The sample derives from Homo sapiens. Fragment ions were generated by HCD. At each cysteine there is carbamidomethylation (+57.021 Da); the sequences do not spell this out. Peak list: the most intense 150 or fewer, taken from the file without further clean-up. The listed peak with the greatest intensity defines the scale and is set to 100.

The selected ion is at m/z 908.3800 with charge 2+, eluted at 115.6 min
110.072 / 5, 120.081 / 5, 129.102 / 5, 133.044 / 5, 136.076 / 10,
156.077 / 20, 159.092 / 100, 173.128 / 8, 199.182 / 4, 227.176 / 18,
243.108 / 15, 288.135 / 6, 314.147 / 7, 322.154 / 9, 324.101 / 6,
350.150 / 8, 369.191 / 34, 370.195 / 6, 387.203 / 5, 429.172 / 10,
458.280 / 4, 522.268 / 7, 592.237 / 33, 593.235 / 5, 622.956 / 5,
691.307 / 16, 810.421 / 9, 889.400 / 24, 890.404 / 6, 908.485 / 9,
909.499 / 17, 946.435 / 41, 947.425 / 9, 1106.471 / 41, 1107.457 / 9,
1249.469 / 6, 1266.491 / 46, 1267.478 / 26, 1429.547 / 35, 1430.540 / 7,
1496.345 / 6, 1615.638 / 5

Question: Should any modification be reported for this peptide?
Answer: No modification to report.

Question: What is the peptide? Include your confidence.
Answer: VTWYCCGPTVYDASH
How sure: high
Could also be: none in contention

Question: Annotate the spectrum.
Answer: y1 = 156.077, y2 = 243.108, y3 = 314.147, y4 = 429.172, y5 = 592.237, y6 = 691.307, y8 = 889.400, y9 = 946.435, y10 = 1106.471, y11 = 1266.491, y12 = 1429.547, y13 = 1615.638, b3 = 387.203, b3-H2O = 369.191, b9-H2O = 1107.457, a2 = 173.128, internal TW = 288.135, internal WY-CO = 322.154, internal YC = 324.101, internal WY = 350.150, immonium H = 110.072, immonium C(cam) = 133.044, immonium Y = 136.076, immonium W = 159.092, b3-H2O M+1 = 370.195, y5 M+1 = 593.235, y8 M+1 = 890.404, y12 M+1 = 1430.540

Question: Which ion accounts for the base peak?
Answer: At m/z 159.092 the ion is immonium W, which denotes the immonium ion of tryptophan.

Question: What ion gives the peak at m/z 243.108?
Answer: The peak at m/z 243.108 comes from y2, that is, the last 2 residues (SH), charge 1+.

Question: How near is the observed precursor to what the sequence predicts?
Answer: m/z calculated: 908.3769. Resulting error: +3.4 ppm.

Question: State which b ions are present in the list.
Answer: b3.